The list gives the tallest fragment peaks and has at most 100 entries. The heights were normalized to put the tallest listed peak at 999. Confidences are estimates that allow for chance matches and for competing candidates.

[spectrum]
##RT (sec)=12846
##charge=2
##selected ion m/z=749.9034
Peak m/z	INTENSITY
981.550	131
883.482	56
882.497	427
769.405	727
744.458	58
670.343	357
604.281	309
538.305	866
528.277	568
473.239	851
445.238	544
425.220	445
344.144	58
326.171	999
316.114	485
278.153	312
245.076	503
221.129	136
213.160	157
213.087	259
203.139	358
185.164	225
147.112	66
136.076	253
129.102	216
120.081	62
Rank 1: LVEEAQVLVDEAIA (prob. 0.90)
Modified residues: none; Calculated monoisotopic mass: 1497.7926 Da; Mass error: -0.3 ppm; Share of listed intensity explained: 31%; Bonds covered: 6 of 13; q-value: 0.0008; Measured neutral mass: 1497.792 Da; Order not fixed by the main ion series: L1-V2, E3-Q6, D10-A12, I13-A14
Fragment matches: y2 = 203.14, b2 = 213.16, b6 = 670.34, b7 = 769.41, b8 = 882.50, b9 = 981.55, a2 = 185.16, int(DEA) = 316.11, int(VDE) = 344.14

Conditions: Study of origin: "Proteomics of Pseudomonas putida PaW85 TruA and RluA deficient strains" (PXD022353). The sample was obtained from Pseudomonas putida KT2440. Conditions of this sample: strain: PaW85 (KT2440 isogenic); material: whole cells; genotype: wild type; medium: M9 glucose + casamino acids; time: mid-log phase. Digested with trypsin. The instrument in this experiment was LTQ Orbitrap XL.